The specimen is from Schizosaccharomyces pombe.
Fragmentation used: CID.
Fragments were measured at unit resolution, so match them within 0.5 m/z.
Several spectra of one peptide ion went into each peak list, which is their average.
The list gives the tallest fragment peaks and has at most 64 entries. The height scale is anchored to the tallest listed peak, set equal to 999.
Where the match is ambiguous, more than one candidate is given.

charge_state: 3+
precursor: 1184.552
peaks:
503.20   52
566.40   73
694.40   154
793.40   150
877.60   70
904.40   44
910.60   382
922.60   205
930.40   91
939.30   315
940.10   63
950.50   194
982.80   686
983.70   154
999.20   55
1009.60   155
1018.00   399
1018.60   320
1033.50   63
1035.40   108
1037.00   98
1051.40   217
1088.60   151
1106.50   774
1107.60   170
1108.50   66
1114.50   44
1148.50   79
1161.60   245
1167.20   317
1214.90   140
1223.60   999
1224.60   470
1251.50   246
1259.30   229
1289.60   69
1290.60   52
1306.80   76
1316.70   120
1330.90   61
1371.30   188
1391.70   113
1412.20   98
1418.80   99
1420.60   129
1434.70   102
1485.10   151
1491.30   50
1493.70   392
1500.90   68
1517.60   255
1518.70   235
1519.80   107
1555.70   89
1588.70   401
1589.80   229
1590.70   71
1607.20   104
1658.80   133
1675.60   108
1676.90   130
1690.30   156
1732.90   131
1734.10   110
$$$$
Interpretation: LAQLQAEHGSAPSNIASGPSSNQQQQEVQDEM[Oxidation]R
Probability correct: 90%
Could also be: -
Explained intensity: 62%
Bonds covered: 12 of 32
Peaks accounted for:
566.40	y4
694.40	y5
793.40	y6
1434.70	y11
910.60	y15^2
939.30	y16^2
982.80	y17^2
1018.00	y18^2
1223.60	y22^2
1259.30	y23^2
1330.90	y25^2
1035.40	b10
1106.50	b11
1517.60	b15
1588.70	b16
1732.90	b18
1251.50	b25^2
1493.70	b29^2
904.40	y7-H2O
1033.50	y8-NH3
1289.60	y10-NH3
1088.60	b11-H2O
1114.50	b23-H2O^2
1371.30	b27-H2O^2
1420.60	b28-H2O^2
1607.20	b31-NH3^2 or b31-H2O^2
1107.60	b11 isotope
1518.70	b15 isotope
1589.80	b16 isotope
1734.10	b18 isotope